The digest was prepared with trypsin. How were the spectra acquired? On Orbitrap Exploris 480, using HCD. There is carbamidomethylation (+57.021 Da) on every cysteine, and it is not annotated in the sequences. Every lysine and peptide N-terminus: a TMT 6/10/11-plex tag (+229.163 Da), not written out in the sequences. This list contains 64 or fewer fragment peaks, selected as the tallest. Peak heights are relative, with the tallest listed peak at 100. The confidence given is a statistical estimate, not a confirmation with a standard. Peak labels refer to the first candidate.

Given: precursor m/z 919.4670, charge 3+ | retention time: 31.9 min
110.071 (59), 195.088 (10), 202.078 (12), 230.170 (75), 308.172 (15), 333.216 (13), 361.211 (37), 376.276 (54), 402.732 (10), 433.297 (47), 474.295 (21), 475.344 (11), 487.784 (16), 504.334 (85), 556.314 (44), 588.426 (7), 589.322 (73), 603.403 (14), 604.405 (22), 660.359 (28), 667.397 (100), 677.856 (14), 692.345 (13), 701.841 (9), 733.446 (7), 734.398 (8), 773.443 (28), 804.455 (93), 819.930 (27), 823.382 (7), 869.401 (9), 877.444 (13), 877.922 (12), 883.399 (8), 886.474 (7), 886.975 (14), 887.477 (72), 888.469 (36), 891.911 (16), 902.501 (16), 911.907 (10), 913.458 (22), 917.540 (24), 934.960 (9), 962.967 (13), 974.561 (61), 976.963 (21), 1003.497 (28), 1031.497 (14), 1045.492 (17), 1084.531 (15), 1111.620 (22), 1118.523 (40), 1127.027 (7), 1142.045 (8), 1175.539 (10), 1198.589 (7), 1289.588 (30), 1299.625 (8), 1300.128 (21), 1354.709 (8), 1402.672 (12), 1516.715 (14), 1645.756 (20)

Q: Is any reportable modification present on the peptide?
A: The answer is no.

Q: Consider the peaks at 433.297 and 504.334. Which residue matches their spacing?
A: The match is alanine (A): gap 71.037, residue mass 71.037.

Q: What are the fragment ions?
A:
imm H 110.071
int. HG 195.088
tag ion 230.170
int. HGL 308.172
a(1)+ 333.216
b(1)+ 361.211
y(1)+ 376.276
y(5)++ 402.732
y(2)+ 433.297
b(2)+ 474.295
y(7)++ 487.784
y(3)+ 504.334
y(8)++ 556.314
b(3)+ 589.322
b(4)+ 660.359
y(4)+ 667.397
y(10)++ 677.856
y(11)++ 734.398
b(5)+ 773.443
y(5)+ 804.455
y(13)++ 819.930
y(14)++ 877.444
b(14)-NH3++ 883.399
b(6)+ 888.469
b(14)++ 891.911
b(15)-NH3++ 911.907
precursor-H2O+++ 913.458
y(6)+ 917.540
y(15)++ 934.960
y(7)+ 974.561
b(16)++ 976.963
b(7)+ 1003.497
b(17)++ 1045.492
y(18)++ 1084.531
y(8)+ 1111.620
b(8)+ 1118.523
b(18)++ 1127.027
y(19)++ 1142.045
b(9)+ 1175.539
y(20)++ 1198.589
b(10)+ 1289.588
y(10)+ 1354.709
b(11)+ 1402.672
b(12)+ 1516.715
b(13)+ 1645.756

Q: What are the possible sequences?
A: MIDALDDDGNLNEHGLHYAGK
Probability correct: 90%

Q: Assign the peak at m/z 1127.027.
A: m/z 1127.027 is due to b(18)++, that is, the first 18 residues (MIDALDDDGNLNEHGLHY), charge 2+.